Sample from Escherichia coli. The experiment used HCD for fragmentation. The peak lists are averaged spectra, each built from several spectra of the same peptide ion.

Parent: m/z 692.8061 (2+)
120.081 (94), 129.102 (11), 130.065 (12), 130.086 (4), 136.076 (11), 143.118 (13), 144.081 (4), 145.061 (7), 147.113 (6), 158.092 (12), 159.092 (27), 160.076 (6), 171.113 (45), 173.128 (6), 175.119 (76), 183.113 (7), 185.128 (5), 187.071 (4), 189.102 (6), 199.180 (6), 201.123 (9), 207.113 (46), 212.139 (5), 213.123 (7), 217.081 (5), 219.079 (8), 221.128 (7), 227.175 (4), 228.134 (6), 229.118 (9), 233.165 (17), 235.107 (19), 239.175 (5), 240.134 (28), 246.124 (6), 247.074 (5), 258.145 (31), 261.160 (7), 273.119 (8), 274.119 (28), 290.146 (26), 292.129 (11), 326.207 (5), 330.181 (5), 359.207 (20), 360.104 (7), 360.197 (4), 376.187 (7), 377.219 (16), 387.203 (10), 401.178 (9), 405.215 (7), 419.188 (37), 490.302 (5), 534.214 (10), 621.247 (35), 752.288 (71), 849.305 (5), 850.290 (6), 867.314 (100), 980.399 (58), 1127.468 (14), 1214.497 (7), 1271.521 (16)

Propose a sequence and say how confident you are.
LGSFLDMSDEDR
Confidence: confident

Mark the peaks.
120.08,F immonium
143.12,a2
145.06,int(GS)
158.09,y1-NH3
171.11,b2
175.12,y1
201.12,int(LD-CO)
207.11,int(SF-CO)
219.08,int(MS)
229.12,int(LD)
233.17,int(FL-CO)
235.11,int(SF)
240.13,b3-H2O
247.07,int(DM)
258.15,b3
261.16,int(FL)
273.12,y2-NH3
274.12,int(GSF-H2O)
290.15,y2
292.13,int(GSF)
360.10,int(DED)
376.19,int(FLD)
377.22,a4
387.20,b4-H2O
401.18,y3-H2O
405.22,b4
419.19,y3
534.21,y4
621.25,y5
752.29,y6
849.31,y7-H2O
850.29,y7-NH3
867.31,y7
980.40,y8
1127.47,y9
1214.50,y10
1271.52,y11

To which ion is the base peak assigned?
The peak at m/z 867.314 comes from y7, that is, the last 7 residues (DMSDEDR), charge 1+.

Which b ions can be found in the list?
b2, b3 and b4.

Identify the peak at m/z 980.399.
The identity of the m/z 980.399 peak is y8: the last 8 residues (LDMSDEDR), charge 1+.